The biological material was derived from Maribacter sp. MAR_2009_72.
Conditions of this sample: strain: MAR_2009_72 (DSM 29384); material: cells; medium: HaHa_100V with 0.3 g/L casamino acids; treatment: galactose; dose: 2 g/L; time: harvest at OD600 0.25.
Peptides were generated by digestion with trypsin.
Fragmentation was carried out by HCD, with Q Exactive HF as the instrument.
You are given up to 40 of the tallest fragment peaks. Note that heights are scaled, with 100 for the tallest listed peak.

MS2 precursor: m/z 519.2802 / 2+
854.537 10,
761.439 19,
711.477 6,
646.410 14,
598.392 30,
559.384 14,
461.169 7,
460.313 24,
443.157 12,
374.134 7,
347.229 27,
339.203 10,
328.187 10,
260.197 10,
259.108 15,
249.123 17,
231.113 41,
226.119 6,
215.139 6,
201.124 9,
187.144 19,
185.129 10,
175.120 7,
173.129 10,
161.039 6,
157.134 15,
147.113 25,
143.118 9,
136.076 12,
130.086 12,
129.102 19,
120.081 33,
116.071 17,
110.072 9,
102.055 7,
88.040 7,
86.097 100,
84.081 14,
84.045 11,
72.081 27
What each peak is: 147.113 y1 +K, 260.197 y2 +L, 347.229 y3 +S, 460.313 y4 +I, 559.384 y5 +V, 646.410 y6 +S, 761.439 y7 +D, 129.102 y1-H2O, 130.086 y1-NH3, 259.108 b2-H2O, 374.134 b3-H2O, 461.169 b4-H2O, 102.055 a1, 249.123 a2, 173.129 int IS-CO, 201.124 int IS, 72.081 imm(V), 84.045 imm(E-H2O), 84.081 imm(K-NH3), 86.097 imm(L/I), 88.040 imm(D), 120.081 imm(F)
Best match: EFDSVISLK
Conf.: secure
Mass error: +1.7 ppm; Share of listed intensity explained: 65%; Bond coverage: 7 of 8; Observed mass: 1036.546 Da; Residues the ladder does not order: E1-F2